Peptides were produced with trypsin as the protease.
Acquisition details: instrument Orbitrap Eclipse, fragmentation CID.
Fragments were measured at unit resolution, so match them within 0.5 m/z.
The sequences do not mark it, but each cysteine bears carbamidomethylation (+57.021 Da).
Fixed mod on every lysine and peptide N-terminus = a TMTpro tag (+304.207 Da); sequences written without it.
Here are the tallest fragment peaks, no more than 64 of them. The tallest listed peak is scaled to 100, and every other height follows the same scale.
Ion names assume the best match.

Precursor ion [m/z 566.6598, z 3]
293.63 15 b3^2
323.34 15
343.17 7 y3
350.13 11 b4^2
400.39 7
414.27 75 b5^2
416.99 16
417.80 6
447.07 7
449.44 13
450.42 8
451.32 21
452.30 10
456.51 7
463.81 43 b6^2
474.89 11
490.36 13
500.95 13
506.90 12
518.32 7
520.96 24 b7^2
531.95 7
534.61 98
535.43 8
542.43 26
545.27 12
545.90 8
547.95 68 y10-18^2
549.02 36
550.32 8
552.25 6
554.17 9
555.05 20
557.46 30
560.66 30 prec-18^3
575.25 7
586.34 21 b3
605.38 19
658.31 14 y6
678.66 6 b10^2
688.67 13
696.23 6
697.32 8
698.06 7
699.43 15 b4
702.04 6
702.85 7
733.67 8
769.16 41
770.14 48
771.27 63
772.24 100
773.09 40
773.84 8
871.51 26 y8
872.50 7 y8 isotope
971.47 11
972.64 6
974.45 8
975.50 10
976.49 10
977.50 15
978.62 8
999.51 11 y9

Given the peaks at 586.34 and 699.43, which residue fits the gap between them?
A gap of 113.09 fits leucine or isoleucine (L/I), residue mass 113.08.

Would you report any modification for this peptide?
Modifications to report: none.

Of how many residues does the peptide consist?
13 amino acid residues.

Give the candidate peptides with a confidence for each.
SGHLQVNTTLPAR
How sure: 0.99
Competing matches: none found

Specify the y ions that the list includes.
y3, y6, y8 and y9.

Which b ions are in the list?
b3, b4, b5, b6, b7 and b10.